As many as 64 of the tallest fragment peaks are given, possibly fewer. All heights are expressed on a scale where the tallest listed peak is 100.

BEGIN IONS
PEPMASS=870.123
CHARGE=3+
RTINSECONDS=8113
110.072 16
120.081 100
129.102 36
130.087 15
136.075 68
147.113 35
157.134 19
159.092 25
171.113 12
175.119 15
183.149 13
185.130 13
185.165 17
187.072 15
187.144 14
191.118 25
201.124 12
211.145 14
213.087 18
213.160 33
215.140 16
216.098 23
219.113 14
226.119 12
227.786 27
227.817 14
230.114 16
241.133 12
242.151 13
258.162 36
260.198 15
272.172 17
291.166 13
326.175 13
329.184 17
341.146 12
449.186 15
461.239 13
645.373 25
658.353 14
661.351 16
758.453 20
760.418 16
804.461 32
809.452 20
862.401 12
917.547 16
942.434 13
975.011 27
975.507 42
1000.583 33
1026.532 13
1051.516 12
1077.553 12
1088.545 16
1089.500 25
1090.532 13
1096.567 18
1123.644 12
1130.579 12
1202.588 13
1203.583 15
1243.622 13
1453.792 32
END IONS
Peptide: AFNTLLPDLEEIEHLNWLEALK
Confidence: 90%
Elemental formula: C121H186N28O36
Theoretical neutral mass: 2607.3585 Da
Intensity explained: 33%
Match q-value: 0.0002
Species: Mus musculus
Neutral mass: 2607.347 Da
Annotation:
110.07: imm(H)
120.08: imm(F)
129.10: y1-H2O
130.09: y1-NH3
147.11: y1
159.09: imm(W)
191.12: a2
219.11: b2
260.20: y2
326.18: int. LPD
329.18: int. NTL
975.01: y16²⁺
975.51: y16²⁺+i
1096.57: b10-H2O
1123.64: y9
1130.58: b19-H2O²⁺
1243.62: b11

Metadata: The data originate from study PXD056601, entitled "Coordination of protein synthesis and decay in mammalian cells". Biological source: Mus musculus. The protein sample was treated with trypsin for digestion. These are HCD spectra acquired on Orbitrap Exploris 480.